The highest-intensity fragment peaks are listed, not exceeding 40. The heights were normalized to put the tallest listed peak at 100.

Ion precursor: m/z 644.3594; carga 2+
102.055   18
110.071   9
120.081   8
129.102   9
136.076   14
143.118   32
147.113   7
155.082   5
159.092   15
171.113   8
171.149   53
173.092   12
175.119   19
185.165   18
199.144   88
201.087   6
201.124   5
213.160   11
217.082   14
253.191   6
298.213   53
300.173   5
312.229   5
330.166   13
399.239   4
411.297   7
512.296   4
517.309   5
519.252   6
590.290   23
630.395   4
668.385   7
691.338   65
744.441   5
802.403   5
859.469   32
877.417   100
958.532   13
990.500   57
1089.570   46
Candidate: VVVLWTANTER [99%]
PTMs: none
Molecular formula: C58H94N16O17
Calculated monoisotopic mass: 1286.6983 Da
Precursor error: +4.6 ppm
Matched intensity: 75%
Order not fixed by the main ion series: N8-E10
Assigned peaks: {"y7": 877.417, "b2": 199.144, "y6": 691.338, "y8": 990.500, "b3": 298.213, "a2": 171.149, "y9": 1089.570, "y5": 590.290, "y1": 175.119, "imm. E": 102.055, "int. VL-CO": 185.165, "imm. W": 159.092, "int. TA": 173.092, "int. VL": 213.160, "b4": 411.297, "y4": 519.252, "int. VVL": 312.229, "int. TA-H2O": 155.082, "int. LW": 300.173, "int. VLW": 399.239}

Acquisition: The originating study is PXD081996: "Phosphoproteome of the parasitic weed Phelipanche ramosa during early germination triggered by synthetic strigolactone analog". The sample: organism: Phelipanche ramosa; material: seeds. Digestion: trypsin. Fragment spectra were generated by HCD and measured on Orbitrap Exploris 240.